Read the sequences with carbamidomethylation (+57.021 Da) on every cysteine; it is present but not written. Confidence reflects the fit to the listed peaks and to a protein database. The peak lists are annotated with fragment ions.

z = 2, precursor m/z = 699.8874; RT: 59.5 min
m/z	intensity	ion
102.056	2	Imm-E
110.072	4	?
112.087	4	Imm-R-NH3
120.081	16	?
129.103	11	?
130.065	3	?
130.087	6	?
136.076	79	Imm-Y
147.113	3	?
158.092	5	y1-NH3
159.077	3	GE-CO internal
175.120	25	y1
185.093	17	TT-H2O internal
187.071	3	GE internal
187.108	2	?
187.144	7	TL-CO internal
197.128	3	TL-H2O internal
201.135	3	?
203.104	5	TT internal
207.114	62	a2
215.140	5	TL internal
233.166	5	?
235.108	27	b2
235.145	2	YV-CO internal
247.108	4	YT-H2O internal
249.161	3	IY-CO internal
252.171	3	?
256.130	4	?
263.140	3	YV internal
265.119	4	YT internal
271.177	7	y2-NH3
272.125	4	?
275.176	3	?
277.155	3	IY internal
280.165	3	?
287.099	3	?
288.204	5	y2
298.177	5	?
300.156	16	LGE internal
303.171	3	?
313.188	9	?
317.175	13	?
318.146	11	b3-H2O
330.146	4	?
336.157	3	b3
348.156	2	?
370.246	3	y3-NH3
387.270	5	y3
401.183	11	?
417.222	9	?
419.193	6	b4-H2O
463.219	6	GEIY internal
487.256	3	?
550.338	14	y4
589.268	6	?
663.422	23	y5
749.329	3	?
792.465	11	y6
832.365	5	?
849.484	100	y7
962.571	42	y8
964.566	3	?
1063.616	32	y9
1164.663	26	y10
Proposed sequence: AYTTLGEIYVLR
Conf.: 0.99
Lower-ranked matches: none close
Monoisotopic mass: 1397.7555 Da | Mass error: +3.4 ppm | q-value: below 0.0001 | From protein: Tetratricopeptide repeat-like domain-containing protein (HMPREF9195_00139, A0AA87NU22) | Neutral mass: 1397.760 Da

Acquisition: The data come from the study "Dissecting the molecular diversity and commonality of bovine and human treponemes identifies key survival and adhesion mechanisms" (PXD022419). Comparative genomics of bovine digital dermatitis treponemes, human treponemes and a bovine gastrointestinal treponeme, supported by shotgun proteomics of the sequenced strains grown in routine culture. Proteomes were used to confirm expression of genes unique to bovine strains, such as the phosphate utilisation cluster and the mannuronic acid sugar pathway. Recorded for this sample: material: cell pellet. The protease used was trypsin. For these measurements the instrument was Q Exactive.